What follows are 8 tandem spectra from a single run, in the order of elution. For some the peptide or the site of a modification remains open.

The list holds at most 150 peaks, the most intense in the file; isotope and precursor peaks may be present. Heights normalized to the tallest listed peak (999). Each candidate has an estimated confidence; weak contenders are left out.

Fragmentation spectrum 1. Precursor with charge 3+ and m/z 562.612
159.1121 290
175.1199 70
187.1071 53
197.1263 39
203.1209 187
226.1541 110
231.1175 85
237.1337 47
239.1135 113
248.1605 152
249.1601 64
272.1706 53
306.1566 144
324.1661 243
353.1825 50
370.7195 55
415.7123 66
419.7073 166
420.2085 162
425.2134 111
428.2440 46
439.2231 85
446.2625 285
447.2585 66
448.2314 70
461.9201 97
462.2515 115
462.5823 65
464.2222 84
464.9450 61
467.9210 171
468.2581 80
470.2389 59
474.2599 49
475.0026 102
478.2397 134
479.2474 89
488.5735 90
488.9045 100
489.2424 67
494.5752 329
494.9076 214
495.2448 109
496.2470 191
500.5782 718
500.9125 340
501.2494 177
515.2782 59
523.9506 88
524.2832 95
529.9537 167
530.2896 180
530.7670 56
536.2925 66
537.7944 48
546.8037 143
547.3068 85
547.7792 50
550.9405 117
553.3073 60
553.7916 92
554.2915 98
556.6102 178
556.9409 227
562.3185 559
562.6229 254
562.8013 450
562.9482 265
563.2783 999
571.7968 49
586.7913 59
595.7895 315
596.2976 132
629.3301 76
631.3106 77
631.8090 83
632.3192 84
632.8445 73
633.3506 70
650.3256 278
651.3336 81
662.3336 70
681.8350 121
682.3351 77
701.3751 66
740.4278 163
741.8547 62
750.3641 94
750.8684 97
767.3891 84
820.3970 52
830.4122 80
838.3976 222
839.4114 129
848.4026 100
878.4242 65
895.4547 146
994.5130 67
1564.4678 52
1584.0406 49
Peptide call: SVHTAPGPTPKS[Phospho]PTTK, 99%
PTMs: phosphorylation on S12; Calculated mass: 1684.8186 Da
Marked peaks:
- 159.1121: a2
- 187.1071: b2
- 226.1541: int PK
- 237.1337: int VH
- 239.1135: int HT
- 248.1605: y2
- 306.1566: b3-H2O
- 324.1661: b3
- 353.1825: int PGPT
- 370.7195: y7-H3PO4++
- 415.7123: b9-H2O++
- 419.7073: y7++
- 420.2085: y7++ isotope
- 425.2134: b4
- 428.2440: y4-H2O
- 446.2625: y4
- 468.2581: a5
- 478.2397: b5-H2O
- 479.2474: b5-H2O isotope
- 496.2470: b5
- 500.5782: y14+++
- 500.9125: y14+++ isotope
- 501.2494: y14+++ 2nd isotope
- 515.2782: y5-H3PO4
- 529.9537: prec-H3PO4+++
- 530.2896: prec-H3PO4+++ isotope
- 546.8037: y11-H3PO4++
- 547.3068: y11-H3PO4++ isotope
- 556.6102: prec-H2O+++
- 556.9409: prec-NH3+++
- 571.7968: b12-H3PO4++
- 586.7913: y11-H2O++
- 595.7895: y11++
- 631.3106: y12++
- 631.8090: y12++ isotope
- 632.3192: b7-H2O
- 632.8445: y13-H3PO4++
- 633.3506: y13-H3PO4++ isotope
- 650.3256: b7
- 651.3336: b7 isotope
- 681.8350: y13++
- 682.3351: y13++ isotope
- 701.3751: y14-H3PO4++
- 740.4278: y7-H3PO4
- 741.8547: y14-NH3++
- 750.3641: y14++
- 750.8684: y14++ isotope
- 820.3970: y7-H2O
- 830.4122: b9-H2O
- 838.3976: y7

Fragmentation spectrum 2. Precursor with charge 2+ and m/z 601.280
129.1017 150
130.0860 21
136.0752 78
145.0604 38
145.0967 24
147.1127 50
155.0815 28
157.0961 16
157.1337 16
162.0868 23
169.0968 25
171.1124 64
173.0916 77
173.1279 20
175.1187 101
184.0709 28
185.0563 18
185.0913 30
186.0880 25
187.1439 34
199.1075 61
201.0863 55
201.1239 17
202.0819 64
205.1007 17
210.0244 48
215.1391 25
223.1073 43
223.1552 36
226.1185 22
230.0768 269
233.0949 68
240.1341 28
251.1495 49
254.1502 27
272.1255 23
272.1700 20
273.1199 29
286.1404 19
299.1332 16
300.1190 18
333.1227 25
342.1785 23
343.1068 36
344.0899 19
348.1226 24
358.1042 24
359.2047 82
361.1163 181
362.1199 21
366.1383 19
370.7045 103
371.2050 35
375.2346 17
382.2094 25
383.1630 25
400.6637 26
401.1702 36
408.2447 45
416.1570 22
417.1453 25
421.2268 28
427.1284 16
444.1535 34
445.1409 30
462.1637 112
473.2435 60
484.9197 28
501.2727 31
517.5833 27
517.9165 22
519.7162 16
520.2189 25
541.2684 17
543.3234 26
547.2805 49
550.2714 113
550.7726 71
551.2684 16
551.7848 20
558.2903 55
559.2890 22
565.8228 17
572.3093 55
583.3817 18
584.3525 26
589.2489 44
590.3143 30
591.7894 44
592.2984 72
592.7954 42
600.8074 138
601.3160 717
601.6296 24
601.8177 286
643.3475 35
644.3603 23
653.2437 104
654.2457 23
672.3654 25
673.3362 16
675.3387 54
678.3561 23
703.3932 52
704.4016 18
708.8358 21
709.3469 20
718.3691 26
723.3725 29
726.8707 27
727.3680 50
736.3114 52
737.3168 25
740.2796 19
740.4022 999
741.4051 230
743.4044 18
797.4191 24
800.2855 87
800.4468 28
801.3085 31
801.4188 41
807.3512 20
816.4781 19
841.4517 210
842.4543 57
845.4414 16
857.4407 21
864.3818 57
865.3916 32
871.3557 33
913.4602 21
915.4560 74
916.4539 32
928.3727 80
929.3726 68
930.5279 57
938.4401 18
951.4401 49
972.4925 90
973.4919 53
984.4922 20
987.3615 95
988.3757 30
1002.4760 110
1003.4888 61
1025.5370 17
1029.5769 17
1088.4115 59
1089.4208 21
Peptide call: NDMTPAVNPSR, 99%
PTMs: none; Calculated mass: 1200.5557 Da
Marked peaks:
- 157.0961: int PS-CO
- 169.0968: int PA
- 171.1124: int AV
- 175.1187: y1
- 185.0913: int PS
- 199.1075: int TP
- 202.0819: a2
- 205.1007: int MT-CO
- 230.0768: b2
- 233.0949: int MT
- 299.1332: int NPS
- 333.1227: a3
- 342.1785: y3-NH3
- 343.1068: b3-H2O
- 344.0899: b3-NH3
- 348.1226: int DMT
- 359.2047: y3
- 361.1163: b3
- 362.1199: b3 isotope
- 370.7045: y7++
- 371.2050: y7++ isotope
- 382.2094: int PAVN
- 421.2268: y8++
- 444.1535: b4-H2O
- 445.1409: b4-NH3
- 462.1637: b4
- 473.2435: y4
- 572.3093: y5
- 643.3475: y6
- 723.3725: y7-NH3
- 740.4022: y7
- 741.4051: y7 isotope
- 841.4517: y8
- 842.4543: y8 isotope
- 972.4925: y9
- 973.4919: y9 isotope

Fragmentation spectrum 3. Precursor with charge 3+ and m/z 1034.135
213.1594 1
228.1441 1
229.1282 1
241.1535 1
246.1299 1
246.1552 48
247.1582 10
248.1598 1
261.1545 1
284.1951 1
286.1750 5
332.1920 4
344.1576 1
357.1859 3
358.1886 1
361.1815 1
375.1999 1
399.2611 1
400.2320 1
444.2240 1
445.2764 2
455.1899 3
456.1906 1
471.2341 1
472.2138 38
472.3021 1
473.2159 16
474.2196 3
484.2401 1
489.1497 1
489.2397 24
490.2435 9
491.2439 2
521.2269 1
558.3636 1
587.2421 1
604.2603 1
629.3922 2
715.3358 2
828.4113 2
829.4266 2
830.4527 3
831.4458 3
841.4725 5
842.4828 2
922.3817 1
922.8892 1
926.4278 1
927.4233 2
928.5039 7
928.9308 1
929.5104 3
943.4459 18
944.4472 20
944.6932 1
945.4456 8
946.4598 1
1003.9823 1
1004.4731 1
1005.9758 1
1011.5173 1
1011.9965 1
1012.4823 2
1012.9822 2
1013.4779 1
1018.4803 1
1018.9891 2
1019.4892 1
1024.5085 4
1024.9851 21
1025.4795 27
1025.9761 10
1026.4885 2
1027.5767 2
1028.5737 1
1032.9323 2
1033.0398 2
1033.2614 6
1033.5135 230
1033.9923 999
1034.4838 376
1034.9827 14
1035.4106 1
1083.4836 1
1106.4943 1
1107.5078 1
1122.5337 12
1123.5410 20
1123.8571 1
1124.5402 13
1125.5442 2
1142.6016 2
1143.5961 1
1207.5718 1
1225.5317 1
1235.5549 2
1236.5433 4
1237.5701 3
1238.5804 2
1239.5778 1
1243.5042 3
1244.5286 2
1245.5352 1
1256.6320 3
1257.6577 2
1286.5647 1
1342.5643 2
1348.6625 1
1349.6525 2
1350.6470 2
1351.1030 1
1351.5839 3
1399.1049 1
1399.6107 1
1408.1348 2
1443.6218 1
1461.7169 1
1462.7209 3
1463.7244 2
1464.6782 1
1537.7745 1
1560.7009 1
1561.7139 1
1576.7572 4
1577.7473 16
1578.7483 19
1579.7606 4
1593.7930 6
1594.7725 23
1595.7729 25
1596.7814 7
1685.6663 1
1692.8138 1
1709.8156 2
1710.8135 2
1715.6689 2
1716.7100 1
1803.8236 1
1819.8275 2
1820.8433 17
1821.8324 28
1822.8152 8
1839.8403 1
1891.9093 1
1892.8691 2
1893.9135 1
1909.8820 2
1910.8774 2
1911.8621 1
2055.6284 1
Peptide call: TALLESDDHTC[Carbamidomethyl]PTC[Carbamidomethyl]NQNDVSPDALIANK at M+1, 85% / something unlisted, 15%
PTMs: carbamidomethylation on C11 and carbamidomethylation on C14; Calculated mass: 3098.3921 Da
Marked peaks:
- 261.1545: y2
- 286.1750: b3
- 332.1920: y3
- 399.2611: b4
- 445.2764: y4
- 558.3636: y5
- 629.3922: y6
- 841.4725: y8
- 842.4828: y8 isotope
- 922.3817: b16++
- 922.8892: b16++ isotope
- 928.5039: y9
- 928.9308: y17++
- 929.5104: y9 isotope
- 1027.5767: y10
- 1028.5737: y10 isotope
- 1083.4836: b10
- 1142.6016: y11
- 1143.5961: y11 isotope
- 1225.5317: b11-H2O
- 1243.5042: b11
- 1256.6320: y12
- 1286.5647: y23++
- 1342.5643: y24-NH3++
- 1399.1049: y25-NH3++
- 1399.6107: y25-NH3++ isotope
- 1715.6689: b15
- 1839.8403: y17-NH3

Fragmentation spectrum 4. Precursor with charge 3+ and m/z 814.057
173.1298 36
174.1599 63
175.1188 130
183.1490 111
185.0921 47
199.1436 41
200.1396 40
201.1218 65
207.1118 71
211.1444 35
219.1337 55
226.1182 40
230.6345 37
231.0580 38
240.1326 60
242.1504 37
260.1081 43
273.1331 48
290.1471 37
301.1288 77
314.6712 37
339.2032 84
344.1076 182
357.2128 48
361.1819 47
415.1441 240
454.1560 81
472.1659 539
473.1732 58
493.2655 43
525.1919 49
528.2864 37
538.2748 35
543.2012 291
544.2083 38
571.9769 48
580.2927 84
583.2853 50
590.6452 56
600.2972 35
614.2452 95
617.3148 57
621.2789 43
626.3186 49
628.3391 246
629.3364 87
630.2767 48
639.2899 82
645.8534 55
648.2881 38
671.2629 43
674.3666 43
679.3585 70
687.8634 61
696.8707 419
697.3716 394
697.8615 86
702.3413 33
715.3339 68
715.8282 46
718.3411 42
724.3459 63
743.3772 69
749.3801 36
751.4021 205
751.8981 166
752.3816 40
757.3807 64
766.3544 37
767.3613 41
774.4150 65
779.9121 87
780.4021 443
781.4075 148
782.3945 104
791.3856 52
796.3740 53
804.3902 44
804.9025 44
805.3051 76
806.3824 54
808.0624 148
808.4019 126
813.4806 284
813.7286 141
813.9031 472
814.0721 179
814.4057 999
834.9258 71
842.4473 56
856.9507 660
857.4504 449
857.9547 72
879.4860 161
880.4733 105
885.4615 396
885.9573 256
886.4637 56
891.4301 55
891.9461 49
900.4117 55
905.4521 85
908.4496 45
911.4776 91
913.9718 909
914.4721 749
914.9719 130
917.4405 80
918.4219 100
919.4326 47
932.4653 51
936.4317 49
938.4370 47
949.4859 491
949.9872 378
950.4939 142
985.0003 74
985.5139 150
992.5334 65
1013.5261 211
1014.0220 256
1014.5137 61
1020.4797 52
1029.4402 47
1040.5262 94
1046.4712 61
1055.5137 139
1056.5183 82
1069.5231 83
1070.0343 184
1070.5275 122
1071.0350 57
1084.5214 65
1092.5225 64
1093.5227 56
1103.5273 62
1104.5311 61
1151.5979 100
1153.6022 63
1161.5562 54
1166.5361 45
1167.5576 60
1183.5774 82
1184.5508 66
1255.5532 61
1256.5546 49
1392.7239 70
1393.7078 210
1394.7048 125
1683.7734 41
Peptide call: MTQNDSQLQPIQFQYQDNIK at M+1, 90%
PTMs: none; Calculated mass: 2438.1536 Da
Marked peaks:
- 357.2128: y3-NH3
- 583.2853: y9-H2O++
- 600.2972: y5-NH3
- 617.3148: y5
- 752.3816: y12-H2O++
- 780.4021: y6
- 781.4075: y6 isotope
- 805.3051: b7
- 808.0624: prec-NH3+++
- 808.4019: prec-NH3+++ isotope
- 813.7286: prec+++
- 891.4301: y7-NH3
- 908.4496: y7
- 1029.4402: b9-NH3
- 1046.4712: b9
- 1055.5137: y8
- 1056.5183: y8 isotope
- 1166.5361: y9-NH3
- 1183.5774: y9
- 1393.7078: y11
- 1394.7048: y11 isotope

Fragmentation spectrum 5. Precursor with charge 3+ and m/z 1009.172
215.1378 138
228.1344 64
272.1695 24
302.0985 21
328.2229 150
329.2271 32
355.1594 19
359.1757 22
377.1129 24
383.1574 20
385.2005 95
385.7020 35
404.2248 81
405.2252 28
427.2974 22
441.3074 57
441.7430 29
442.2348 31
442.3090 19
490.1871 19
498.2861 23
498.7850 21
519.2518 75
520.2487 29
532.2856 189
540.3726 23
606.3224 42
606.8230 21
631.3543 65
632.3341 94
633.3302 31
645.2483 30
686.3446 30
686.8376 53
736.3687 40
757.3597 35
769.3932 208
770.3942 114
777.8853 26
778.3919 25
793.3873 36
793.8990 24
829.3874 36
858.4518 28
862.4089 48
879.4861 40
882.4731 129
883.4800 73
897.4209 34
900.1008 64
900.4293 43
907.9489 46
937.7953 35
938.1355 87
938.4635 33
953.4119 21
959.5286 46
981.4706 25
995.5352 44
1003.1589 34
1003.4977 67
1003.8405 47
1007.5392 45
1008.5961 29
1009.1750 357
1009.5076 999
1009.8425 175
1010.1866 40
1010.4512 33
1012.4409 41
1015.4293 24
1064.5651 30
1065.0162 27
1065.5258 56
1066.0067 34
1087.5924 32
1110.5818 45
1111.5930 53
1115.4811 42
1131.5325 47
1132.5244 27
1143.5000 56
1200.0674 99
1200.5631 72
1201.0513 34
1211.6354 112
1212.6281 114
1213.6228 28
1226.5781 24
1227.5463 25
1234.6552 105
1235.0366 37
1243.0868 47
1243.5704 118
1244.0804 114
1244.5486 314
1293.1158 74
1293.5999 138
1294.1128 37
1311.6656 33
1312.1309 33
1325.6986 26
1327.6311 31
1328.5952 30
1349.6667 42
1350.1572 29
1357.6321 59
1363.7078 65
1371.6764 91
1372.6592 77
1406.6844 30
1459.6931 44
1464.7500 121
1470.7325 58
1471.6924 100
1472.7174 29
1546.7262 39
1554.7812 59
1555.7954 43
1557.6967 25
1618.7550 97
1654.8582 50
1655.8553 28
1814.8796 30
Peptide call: TLLIVSHDQGFLDDVC[Carbamidomethyl]TDIIHLDTQR at M+1, 30% / TLLIVSHDQ[Deamidated]GFLDDVC[Carbamidomethyl]TDIIHLDTQR, 10% / something unlisted, 60%
Deamidation and a 13C precursor both add about 1 Da.
Marked peaks under the best match:
- 215.1378: b2
- 328.2229: b3
- 329.2271: b3 isotope
- 377.1129: int C[Carbamidomethyl]TD
- 385.2005: y6++
- 385.7020: y6++ isotope
- 404.2248: y3
- 405.2252: y3 isotope
- 441.3074: b4
- 441.7430: y7++
- 442.3090: b4 isotope
- 498.2861: y8++
- 498.7850: y8++ isotope
- 519.2518: y4
- 540.3726: b5
- 606.3224: b11++
- 606.8230: b11++ isotope
- 632.3341: y5
- 686.3446: y11++
- 769.3932: y6
- 770.3942: y6 isotope
- 777.8853: b14++
- 778.3919: b14++ isotope
- 793.3873: y13++
- 879.4861: b8
- 882.4731: y7
- 883.4800: y7 isotope
- 1003.1589: prec-NH3+++
- 1003.4977: prec-NH3+++ isotope
- 1003.8405: prec-NH3+++ 2nd isotope
- 1007.5392: b9
- 1064.5651: b10
- 1065.0162: y18-NH3++
- 1065.5258: y18-NH3++ isotope
- 1110.5818: y9
- 1111.5930: y9 isotope
- 1211.6354: b11
- 1212.6281: b11 isotope
- 1213.6228: b11 2nd isotope
- 1243.0868: y21++
- 1371.6764: y11
- 1470.7325: y12
- 1554.7812: b14
- 1555.7954: b14 isotope

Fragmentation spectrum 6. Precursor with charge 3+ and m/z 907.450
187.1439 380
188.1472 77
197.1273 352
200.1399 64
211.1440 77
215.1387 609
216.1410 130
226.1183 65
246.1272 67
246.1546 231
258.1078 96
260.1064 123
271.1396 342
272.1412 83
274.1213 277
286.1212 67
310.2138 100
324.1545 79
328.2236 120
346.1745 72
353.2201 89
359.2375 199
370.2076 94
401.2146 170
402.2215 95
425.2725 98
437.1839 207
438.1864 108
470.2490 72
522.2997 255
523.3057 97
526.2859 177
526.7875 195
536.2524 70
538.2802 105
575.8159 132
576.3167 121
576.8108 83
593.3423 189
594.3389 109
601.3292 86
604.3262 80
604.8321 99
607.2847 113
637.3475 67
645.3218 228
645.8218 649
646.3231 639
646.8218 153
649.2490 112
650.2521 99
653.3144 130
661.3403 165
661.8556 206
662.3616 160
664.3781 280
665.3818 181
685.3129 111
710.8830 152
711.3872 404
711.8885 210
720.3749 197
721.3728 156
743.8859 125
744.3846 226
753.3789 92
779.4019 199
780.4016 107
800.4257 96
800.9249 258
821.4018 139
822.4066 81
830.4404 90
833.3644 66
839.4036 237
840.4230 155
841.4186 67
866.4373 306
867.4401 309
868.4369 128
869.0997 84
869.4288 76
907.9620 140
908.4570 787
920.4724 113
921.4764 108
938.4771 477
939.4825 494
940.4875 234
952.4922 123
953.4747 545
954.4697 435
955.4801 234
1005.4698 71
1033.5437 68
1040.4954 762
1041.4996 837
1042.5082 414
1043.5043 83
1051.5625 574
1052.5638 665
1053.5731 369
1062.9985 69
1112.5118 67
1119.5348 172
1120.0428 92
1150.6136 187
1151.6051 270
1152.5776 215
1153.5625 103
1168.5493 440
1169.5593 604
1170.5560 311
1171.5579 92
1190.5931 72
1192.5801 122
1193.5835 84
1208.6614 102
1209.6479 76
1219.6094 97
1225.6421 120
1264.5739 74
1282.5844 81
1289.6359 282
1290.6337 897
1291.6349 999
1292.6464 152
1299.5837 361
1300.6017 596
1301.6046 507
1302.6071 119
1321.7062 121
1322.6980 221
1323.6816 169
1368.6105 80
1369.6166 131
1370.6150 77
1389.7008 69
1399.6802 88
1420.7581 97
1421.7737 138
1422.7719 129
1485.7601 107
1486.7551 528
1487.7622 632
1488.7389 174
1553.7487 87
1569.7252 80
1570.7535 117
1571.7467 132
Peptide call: VPPETIDSVIVGNVMQSSSDAAYLAR at M+1, 90%
PTMs: none; Calculated mass: 2718.3534 Da
Marked peaks:
- 197.1273: b2
- 246.1546: y2
- 258.1078: int DAA
- 271.1396: int VGN
- 272.1412: int VGN isotope
- 324.1545: int PPE
- 359.2375: y3
- 370.2076: int VGNV
- 522.2997: y4
- 523.3057: y4 isotope
- 538.2802: int PPETI
- 593.3423: y5
- 637.3475: b6
- 653.3144: int PPETID
- 664.3781: y6
- 665.3818: y6 isotope
- 779.4019: y7
- 780.4016: y7 isotope
- 821.4018: b8-H2O
- 822.4066: b8-H2O isotope
- 839.4036: b8
- 866.4373: y8
- 867.4401: y8 isotope
- 868.4369: y8 2nd isotope
- 920.4724: b9-H2O
- 921.4764: b9-H2O isotope
- 938.4771: b9
- 939.4825: b9 isotope
- 940.4875: b9 2nd isotope
- 953.4747: y9
- 954.4697: y9 isotope
- 955.4801: y9 2nd isotope
- 1033.5437: b10-H2O
- 1040.4954: y10
- 1041.4996: y10 isotope
- 1042.5082: y10 2nd isotope
- 1043.5043: y10 3rd isotope
- 1051.5625: b10
- 1052.5638: b10 isotope
- 1053.5731: b10 2nd isotope
- 1150.6136: b11
- 1168.5493: y11
- 1169.5593: y11 isotope
- 1170.5560: y11 2nd isotope
- 1171.5579: y11 3rd isotope
- 1299.5837: y12
- 1321.7062: b13
- 1322.6980: b13 isotope
- 1420.7581: b14
- 1421.7737: b14 isotope
- 1422.7719: b14 2nd isotope
- 1569.7252: y15

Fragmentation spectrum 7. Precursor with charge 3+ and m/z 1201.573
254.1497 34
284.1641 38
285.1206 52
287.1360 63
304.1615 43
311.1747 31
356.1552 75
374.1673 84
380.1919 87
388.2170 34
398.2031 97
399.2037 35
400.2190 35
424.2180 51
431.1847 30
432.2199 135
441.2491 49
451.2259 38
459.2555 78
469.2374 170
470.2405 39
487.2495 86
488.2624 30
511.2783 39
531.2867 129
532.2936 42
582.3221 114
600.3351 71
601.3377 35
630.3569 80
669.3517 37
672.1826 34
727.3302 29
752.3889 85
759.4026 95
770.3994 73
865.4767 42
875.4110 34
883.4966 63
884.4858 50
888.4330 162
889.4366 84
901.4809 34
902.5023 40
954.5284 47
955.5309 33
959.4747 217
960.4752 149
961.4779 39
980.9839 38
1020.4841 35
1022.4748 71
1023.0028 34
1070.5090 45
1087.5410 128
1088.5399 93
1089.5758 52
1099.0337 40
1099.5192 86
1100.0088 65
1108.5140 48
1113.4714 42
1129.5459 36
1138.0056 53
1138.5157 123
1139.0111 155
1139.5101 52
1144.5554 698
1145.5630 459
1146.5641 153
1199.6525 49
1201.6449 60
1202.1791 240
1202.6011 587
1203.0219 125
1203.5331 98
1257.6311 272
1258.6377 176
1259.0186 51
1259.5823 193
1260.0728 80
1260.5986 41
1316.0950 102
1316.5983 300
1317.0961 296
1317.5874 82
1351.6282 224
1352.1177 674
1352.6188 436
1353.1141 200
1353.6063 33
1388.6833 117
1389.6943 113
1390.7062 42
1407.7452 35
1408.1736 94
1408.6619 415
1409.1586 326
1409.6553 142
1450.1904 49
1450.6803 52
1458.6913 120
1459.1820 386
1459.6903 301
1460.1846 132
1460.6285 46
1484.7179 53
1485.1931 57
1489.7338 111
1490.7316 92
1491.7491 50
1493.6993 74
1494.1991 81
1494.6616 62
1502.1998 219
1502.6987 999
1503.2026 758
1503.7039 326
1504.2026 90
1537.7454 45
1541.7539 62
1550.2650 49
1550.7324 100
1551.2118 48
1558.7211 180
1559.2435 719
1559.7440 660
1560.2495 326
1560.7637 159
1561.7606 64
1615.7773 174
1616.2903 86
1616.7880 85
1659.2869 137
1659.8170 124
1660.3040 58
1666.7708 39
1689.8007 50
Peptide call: ASGASILSTLANLEGEETFEATMLGQAEEVVQER plus a sodium ion in place of a proton (+21.982 Da), site not determined, 90%
Marked peaks:
- 287.1360: b4
- 304.1615: y2
- 356.1552: b5-H2O
- 374.1673: b5
- 400.2190: int TLAN
- 432.2199: y3
- 459.2555: a6
- 469.2374: b6-H2O
- 470.2405: b6-H2O isotope
- 487.2495: b6
- 531.2867: y4
- 532.2936: y4 isotope
- 582.3221: b7-H2O
- 600.3351: b7
- 601.3377: b7 isotope
- 630.3569: y5
- 669.3517: b8-H2O
- 759.4026: y6
- 770.3994: b9-H2O
- 883.4966: b10-H2O
- 888.4330: y7
- 889.4366: y7 isotope
- 901.4809: b10
- 954.5284: b11-H2O
- 955.5309: b11-H2O isotope
- 959.4747: y8
- 960.4752: y8 isotope
- 961.4779: y8 2nd isotope
- 1070.5090: y9-NH3
- 1087.5410: y9
- 1088.5399: y9 isotope
- 1138.0056: y20++
- 1138.5157: y20++ isotope
- 1139.0111: y20++ 2nd isotope
- 1139.5101: y20++ 3rd isotope
- 1144.5554: y10
- 1145.5630: y10 isotope
- 1146.5641: y10 2nd isotope
- 1199.6525: b13
- 1257.6311: y11
- 1258.6377: y11 isotope
- 1316.0950: y23++
- 1316.5983: y23++ isotope
- 1317.0961: y23++ 2nd isotope
- 1317.5874: y23++ 3rd isotope
- 1351.6282: y24++
- 1388.6833: y12
- 1389.6943: y12 isotope
- 1390.7062: y12 2nd isotope
- 1408.1736: y25++
- 1450.1904: y26-NH3++
- 1450.6803: y26-NH3++ isotope
- 1458.6913: y26++
- 1459.1820: y26++ isotope
- 1459.6903: y26++ 2nd isotope
- 1460.1846: y26++ 3rd isotope
- 1489.7338: y13
- 1490.7316: y13 isotope
- 1493.6993: y27-NH3++
- 1494.1991: y27-NH3++ isotope
- 1502.1998: y27++
- 1558.7211: y28++
- 1689.8007: y15

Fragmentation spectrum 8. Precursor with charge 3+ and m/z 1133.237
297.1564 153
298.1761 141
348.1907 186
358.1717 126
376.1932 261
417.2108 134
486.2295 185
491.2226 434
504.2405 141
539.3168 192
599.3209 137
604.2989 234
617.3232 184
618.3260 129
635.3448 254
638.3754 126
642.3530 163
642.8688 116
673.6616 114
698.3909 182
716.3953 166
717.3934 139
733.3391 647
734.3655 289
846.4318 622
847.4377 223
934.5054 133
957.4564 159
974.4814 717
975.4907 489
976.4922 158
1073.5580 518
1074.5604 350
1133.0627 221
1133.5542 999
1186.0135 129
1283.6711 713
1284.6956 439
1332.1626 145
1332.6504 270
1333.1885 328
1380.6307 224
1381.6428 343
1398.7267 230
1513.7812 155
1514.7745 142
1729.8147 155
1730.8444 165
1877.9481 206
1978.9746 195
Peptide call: SSLSFLVPSLLQFTFSEDDPIVQIEIDNSR at M+1, 45% / SSLSFLVPSLLQ[Deamidated]FTFSEDDPIVQIEIDNSR, 40%
Deamidation and a 13C precursor both add about 1 Da.
Marked peaks under the best match:
- 298.1761: int PSL
- 348.1907: int LSF
- 358.1717: y6-H2O++
- 376.1932: y3
- 491.2226: y4
- 504.2405: b5-H2O
- 539.3168: int PSLLQ
- 604.2989: y5
- 617.3232: b6-H2O
- 618.3260: b6-H2O isotope
- 635.3448: b6
- 642.3530: y11++
- 716.3953: b7-H2O
- 717.3934: b7-H2O isotope
- 733.3391: y6
- 846.4318: y7
- 847.4377: y7 isotope
- 957.4564: y8-NH3
- 974.4814: y8
- 975.4907: y8 isotope
- 976.4922: y8 2nd isotope
- 1073.5580: y9
- 1074.5604: y9 isotope
- 1283.6711: y11
- 1332.1626: y23++
- 1398.7267: y12
- 1729.8147: y15

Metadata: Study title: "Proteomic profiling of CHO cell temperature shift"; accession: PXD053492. Organism(s): Cricetulus griseus. Cells were lysed in RIPA buffer with sonication, then digested with trypsin by semi-automated SP3. Peptides were separated by nano C18 reversed-phase LC with a 150 min gradient and analysed by Orbitrap DDA (top 20 HCD) in positive mode. Sample details: strain: CHO-K1 (monoclonal antibody producing); material: cells; medium: SFM-II; treatment: temperature shift to 31 °C. The digesting enzyme was trypsin. MS/MS on Orbitrap Eclipse, fragmentation by HCD.